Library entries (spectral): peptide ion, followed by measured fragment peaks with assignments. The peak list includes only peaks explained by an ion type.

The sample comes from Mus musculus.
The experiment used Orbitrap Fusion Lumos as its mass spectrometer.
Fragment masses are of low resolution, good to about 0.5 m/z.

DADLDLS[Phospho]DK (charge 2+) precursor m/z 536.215
> 129.2 (32) = y1-H2O
> 147.1 (28) = y1
> 159.0 (100) = a2
> 187.1 (40) = b2
> 262.0 (18) = y2
> 302.0 (30) = b3
> 331.2 (16) = y3-H3PO4
> 397.2 (11) = b4-H2O
> 444.2 (37) = y4-H3PO4
> 559.1 (44) = y5-H3PO4
> 672.3 (17) = y6-H3PO4
> 787.3 (30) = y7-H3PO4
Confidence: high

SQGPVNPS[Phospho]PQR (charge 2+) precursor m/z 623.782
> 157.1 (10) = y1-H2O
> 175.1 (11) = y1
> 216.1 (23) = b2
> 273.1 (11) = b3
> 383.2 (10) = y3-NH3
> 400.1 (26) = y3
> 469.3 (16) = b5 or y4-H3PO4
> 566.2 (100) = y5-H3PO4 or b6-NH3
> 567.2 (32) = y4
> 574.8 (12) = prec-H3PO4^2
> 664.2 (25) = y5
> 680.3 (18) = b7 or y6-H3PO4
> 778.2 (9) = y6
> 933.5 (48) = y9-H3PO4
> 934.5 (16) = y9-H3PO4 iso1
> 1031.3 (15) = y9
Confidence: high